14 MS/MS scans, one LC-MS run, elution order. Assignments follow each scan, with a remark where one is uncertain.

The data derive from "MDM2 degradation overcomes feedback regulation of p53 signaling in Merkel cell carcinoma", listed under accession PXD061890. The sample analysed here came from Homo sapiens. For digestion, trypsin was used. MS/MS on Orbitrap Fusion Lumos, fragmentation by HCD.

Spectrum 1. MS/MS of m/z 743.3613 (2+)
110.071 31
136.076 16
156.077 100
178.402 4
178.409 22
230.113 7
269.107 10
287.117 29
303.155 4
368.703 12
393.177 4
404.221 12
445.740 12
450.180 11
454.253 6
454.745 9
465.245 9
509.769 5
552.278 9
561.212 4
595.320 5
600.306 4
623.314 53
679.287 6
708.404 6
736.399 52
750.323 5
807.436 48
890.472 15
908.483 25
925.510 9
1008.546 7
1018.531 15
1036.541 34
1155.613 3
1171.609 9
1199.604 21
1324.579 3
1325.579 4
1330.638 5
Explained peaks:
- y1, 156.077
- y2, 287.117
- y3, 450.180
- y5, 679.287
- y6, 750.323
- b1, 465.245
- b2, 552.278
- b3, 623.314
- b4, 736.399
- b5, 807.436
- b6, 908.483
- b7, 1036.541
- b8, 1199.604
- b9, 1330.638
- y2-H2O, 269.107
- y4-NH3, 561.212
- b6-H2O, 890.472
- b7-H2O, 1018.531
- a3, 595.320
- a4, 708.404
- a7, 1008.546
- a8, 1171.609
- internal TQ, 230.113
- internal TQY, 393.177
- immonium H, 110.071
- immonium Y, 136.076
Match: [TMTpro]-C[Carbamidomethyl]SALATQYMH - confident, 99%
Taxon: Homo sapiens
Observed mass: 1484.708 Da
Order not fixed by the main ion series: none

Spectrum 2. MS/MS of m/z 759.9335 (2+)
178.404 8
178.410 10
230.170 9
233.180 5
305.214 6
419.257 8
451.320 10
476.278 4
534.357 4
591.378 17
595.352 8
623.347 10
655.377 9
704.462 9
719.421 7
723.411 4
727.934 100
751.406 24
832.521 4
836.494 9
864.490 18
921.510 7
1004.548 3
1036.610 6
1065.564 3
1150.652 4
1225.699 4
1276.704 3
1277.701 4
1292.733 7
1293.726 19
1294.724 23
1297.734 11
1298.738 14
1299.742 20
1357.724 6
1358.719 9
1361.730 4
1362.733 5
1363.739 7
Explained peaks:
- y1, 451.320
- y3, 655.377
- b1, 419.257
- b2, 476.278
- b3, 623.347
- b4, 751.406
- b5, 864.490
- b6, 921.510
- y2-CH4SO, 534.357
- y3-CH4SO, 591.378
- y4-CH4SO, 704.462
- y5-CH4SO, 832.521
- y7-CH4SO, 1036.610
- b7-CH4SO, 1004.548
- a3, 595.352
- a4, 723.411
- a5, 836.494
- precursor-CH4SO++, 727.934
- cleaved tag, 305.214
Match: [TMTpro]-NGFQIGM[Oxidation]K[TMTpro] - confident, 99%
Observed mass: 1517.852 Da
Order not fixed by the main ion series: none

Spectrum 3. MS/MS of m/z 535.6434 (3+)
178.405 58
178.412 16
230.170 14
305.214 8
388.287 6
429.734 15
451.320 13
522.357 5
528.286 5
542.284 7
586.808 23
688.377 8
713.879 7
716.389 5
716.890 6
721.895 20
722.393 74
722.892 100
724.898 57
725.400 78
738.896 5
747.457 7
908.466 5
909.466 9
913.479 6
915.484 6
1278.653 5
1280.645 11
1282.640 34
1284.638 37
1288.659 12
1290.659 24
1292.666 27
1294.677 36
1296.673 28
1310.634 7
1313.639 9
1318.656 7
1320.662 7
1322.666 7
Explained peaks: -
Match: unidentified
Observed mass: 1603.908 Da

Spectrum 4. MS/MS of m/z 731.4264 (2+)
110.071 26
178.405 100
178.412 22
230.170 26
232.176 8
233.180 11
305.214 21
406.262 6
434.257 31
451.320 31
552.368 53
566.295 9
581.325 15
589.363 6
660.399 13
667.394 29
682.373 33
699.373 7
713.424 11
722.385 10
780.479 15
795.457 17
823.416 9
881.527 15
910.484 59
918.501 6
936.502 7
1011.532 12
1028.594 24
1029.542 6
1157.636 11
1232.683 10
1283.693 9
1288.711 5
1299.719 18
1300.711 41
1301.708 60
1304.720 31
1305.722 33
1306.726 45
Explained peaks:
- y1, 451.320
- y2, 552.368
- y3, 667.394
- y4, 780.479
- y5, 881.527
- y6, 1028.594
- b1, 434.257
- b2, 581.325
- b3, 682.373
- b4, 795.457
- b5, 910.484
- b6, 1011.532
- a1, 406.262
- cleaved tag, 305.214
Match: [TMTpro]-EFTIDTK[TMTpro] - confident, 99%
Taxon: Homo sapiens
Observed mass: 1460.838 Da
Order not fixed by the main ion series: none

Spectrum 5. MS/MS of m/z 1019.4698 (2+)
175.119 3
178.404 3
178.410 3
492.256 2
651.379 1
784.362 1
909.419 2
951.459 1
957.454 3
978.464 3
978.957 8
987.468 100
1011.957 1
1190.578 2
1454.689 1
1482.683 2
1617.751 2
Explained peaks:
- y1, 175.119
- b3, 651.379
- b8, 1190.578
- b10, 1482.683
- y4-CH4SO, 492.256
- y6-CH4SO, 784.362
- a10, 1454.689
- precursor-CH4SO++, 987.468
Match: [TMTpro]-FAQPGSFEYEYAM[Oxidation]R plus a sodium ion in place of a proton (+21.982 Da), site not determined - tentative, 40%
Observed mass: 2036.925 Da

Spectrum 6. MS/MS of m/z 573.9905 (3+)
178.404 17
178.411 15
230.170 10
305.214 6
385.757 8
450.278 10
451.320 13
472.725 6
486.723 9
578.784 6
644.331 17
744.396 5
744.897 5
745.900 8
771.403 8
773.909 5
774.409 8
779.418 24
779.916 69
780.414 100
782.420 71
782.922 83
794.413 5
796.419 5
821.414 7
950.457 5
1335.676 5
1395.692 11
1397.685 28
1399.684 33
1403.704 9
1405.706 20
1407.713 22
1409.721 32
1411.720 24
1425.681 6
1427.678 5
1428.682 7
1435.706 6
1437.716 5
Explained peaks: -
Match: unknown
Observed mass: 1718.950 Da

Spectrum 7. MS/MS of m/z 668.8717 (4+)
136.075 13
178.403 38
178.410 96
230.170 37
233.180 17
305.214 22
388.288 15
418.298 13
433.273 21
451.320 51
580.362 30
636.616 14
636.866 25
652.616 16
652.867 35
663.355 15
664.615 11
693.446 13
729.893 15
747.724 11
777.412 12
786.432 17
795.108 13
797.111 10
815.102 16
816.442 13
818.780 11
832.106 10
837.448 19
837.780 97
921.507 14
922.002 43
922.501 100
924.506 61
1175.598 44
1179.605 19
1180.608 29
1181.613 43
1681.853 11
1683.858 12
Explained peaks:
- y1, 451.320
- y2, 580.362
- y3, 693.446
- b1, 418.298
- precursor-NH3++++, 664.615
- immonium Y, 136.075
- cleaved tag, 305.214
Match: [TMTpro]-LNYEENK[TMTpro]EESLLEK[TMTpro] + a sodium ion in place of a proton (+21.982 Da) (site open) - tentative, 40%
Observed mass: 2671.458 Da

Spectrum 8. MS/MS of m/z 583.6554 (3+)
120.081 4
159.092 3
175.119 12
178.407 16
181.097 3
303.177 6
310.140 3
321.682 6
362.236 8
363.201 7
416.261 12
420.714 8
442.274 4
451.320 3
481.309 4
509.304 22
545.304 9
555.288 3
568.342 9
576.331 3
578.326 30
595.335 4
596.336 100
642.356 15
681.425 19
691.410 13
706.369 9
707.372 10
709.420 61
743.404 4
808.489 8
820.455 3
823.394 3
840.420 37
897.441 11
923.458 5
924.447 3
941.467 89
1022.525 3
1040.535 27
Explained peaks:
- y1, 175.119
- y2, 303.177
- y3, 416.261
- y4, 545.304
- y5, 642.356
- y5++, 321.682
- y6, 743.404
- y7, 840.420
- y7++, 420.714
- y8, 941.467
- y9, 1040.535
- b1, 362.236
- b2, 509.304
- b3, 596.336
- b4, 709.420
- b5, 808.489
- y6-H2O++, 363.201
- y7-NH3, 823.394
- y8-H2O, 923.458
- y8-NH3, 924.447
- y9-H2O, 1022.525
- b3-H2O, 578.326
- b4-H2O, 691.410
- a2, 481.309
- a3, 568.342
- a4, 681.425
- immonium F, 120.081
Match: [TMTpro]-GFSIVTD[Dehydrated]TPELQR - tentative, 45% or [TMTpro]-GFSIVTDT[Dehydrated]PELQR - tentative, 45%
The fragments leave the site open.
Taxon: Homo sapiens
Observed mass: 1747.944 Da

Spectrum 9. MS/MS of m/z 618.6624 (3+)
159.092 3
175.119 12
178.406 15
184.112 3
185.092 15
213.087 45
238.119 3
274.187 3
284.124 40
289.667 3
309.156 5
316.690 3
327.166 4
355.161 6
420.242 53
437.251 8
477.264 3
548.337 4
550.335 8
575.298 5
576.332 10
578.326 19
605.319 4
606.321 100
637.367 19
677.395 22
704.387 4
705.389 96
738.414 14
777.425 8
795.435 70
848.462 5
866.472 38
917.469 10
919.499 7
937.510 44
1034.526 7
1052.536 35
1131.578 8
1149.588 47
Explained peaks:
- y1, 175.119
- y2, 274.187
- y3, 437.251
- y4, 550.335
- y5, 637.367
- y6, 738.414
- y7, 795.435
- y8, 866.472
- y9, 937.510
- y10, 1052.536
- y11, 1149.588
- y11++, 575.298
- b1, 420.242
- b2, 606.321
- b3, 705.389
- b5, 917.469
- y7-H2O, 777.425
- y8-H2O, 848.462
- y9-H2O, 919.499
- y10-H2O, 1034.526
- y11-H2O, 1131.578
- a2, 578.326
- a3, 677.395
- internal PD-CO, 185.092
- internal PD, 213.087
- internal PDA, 284.124
- internal PDAA, 355.161
- immonium W, 159.092
Match: [TMTpro]-DWVPDAAGTSLYVR - confident, 99%
Taxon: Homo sapiens
Observed mass: 1852.965 Da
Order not fixed by the main ion series: none

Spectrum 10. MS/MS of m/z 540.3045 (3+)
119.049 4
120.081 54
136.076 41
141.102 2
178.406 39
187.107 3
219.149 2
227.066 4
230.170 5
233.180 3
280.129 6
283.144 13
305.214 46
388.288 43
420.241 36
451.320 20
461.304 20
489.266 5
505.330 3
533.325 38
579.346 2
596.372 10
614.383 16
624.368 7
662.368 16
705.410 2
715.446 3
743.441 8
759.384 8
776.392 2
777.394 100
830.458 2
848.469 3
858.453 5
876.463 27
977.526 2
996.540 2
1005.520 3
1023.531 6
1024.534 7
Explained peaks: -
Match: no confident match
Observed mass: 1617.892 Da

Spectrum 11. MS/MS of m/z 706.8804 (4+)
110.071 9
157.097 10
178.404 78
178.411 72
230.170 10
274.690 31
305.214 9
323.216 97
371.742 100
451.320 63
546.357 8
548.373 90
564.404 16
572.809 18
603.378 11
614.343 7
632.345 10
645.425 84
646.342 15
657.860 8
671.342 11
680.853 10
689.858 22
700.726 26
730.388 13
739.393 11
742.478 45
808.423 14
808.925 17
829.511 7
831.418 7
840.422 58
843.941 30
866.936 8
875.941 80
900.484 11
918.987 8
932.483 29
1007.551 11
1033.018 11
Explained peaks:
- y1, 451.320
- y2, 548.373
- y2++, 274.690
- y3, 645.425
- y3++, 323.216
- y4, 742.478
- y4++, 371.742
- y5, 829.511
- b3, 546.357
- b4, 603.378
- b8, 1007.551
- b9++, 572.809
- b10++, 646.342
- b11++, 689.858
- b12++, 739.393
- b14++, 840.422
- b15++, 875.941
- b16++, 932.483
- b11-H2O++, 680.853
- b12-H2O++, 730.388
- b14-H2O++, 831.418
- b15-H2O++, 866.936
- internal VG, 157.097
- immonium H, 110.071
- cleaved tag, 305.214
Match: [TMTpro]-AAVGVSM[Oxidation]AHFSVSDALMSPPPK[TMTpro] with an M+1 precursor - confident, 99%
Taxon: Homo sapiens
Observed mass: 2823.492 Da (M+1 peak)
Order not fixed by the main ion series: A1-V3, V5-A8, S13-D14

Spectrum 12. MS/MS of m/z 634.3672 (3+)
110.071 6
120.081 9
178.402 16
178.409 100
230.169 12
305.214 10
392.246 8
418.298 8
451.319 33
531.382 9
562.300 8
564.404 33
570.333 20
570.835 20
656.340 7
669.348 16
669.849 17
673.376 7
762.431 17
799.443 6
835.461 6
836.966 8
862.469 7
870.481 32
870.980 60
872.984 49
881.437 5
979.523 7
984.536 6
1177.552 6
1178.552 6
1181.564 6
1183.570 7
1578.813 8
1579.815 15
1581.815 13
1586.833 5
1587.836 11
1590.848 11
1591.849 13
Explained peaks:
- y1, 451.319
- y2, 564.404
- y7++, 570.333
- b1, 392.246
- b5, 762.431
- cleaved tag, 305.214
- y7++ 13C, 570.835
Match: [TMTpro]-SLGAEPLEVDLK[TMTpro], carrying a sodium ion in place of a proton (+21.982 Da) at an undetermined site - tentative, 40%
Observed mass: 1900.080 Da

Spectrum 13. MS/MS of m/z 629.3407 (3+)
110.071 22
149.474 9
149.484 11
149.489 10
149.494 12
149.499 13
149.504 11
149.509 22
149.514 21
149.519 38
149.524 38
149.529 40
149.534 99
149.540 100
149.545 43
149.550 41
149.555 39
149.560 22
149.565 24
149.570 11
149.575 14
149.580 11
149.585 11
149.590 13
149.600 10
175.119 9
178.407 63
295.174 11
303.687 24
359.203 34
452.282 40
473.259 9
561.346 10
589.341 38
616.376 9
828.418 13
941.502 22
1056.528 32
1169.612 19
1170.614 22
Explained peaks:
- y1, 175.119
- y5, 616.376
- y7, 828.418
- y8, 941.502
- y9, 1056.528
- y10, 1169.612
- b1, 452.282
- b2, 589.341
- b2++, 295.174
- b3++, 359.203
- b5++, 473.259
- a2, 561.346
- immonium H, 110.071
- y10 13C, 1170.614
Match: [TMTpro]-FHQLDID[Dehydrated]DLQSIR - tentative, 45% or [TMTpro]-FHQLDIDD[Dehydrated]LQSIR - tentative, 45%
The fragments leave the site open.
Observed mass: 1885.000 Da

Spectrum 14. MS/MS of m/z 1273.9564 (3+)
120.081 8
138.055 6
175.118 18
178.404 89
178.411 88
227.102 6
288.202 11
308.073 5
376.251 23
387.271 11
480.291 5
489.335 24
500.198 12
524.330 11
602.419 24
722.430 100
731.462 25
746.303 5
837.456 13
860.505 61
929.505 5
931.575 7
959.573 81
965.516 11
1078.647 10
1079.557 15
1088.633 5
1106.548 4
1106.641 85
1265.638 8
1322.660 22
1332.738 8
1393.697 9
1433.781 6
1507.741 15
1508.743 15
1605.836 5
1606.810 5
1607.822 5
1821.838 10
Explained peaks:
- y1, 175.118
- y2, 288.202
- y3, 387.271
- y4, 524.330
- y6, 722.430
- y7, 837.456
- y8, 965.516
- y9, 1079.557
- y10, 1265.638
- y11, 1322.660
- y12, 1393.697
- y13, 1507.741
- y14, 1606.810
- b1, 376.251
- b2, 489.335
- b3, 602.419
- b4, 731.462
- b5, 860.505
- b6, 959.573
- b7, 1106.641
- b9, 1332.738
- b10, 1433.781
- b12, 1605.836
- b7-H2O, 1088.633
- a6, 931.575
- a7, 1078.647
- internal PE, 227.102
- internal M[Oxidation]C[Carbamidomethyl], 308.073
- internal PETGD, 500.198
- immonium F, 120.081
- y13 13C, 1508.743
- y14 13C, 1607.822
Match: [TMTpro]-ALIEEVFPETGDVM[Oxidation]C[Carbamidomethyl]NSVNAGWNQDPTHVIR with an M+1 precursor - confident, 99%
Taxon: Homo sapiens
Observed mass: 3818.847 Da (M+1 peak)
Order not fixed by the main ion series: P8-E9, G11-D12, V13-S17, P26-T27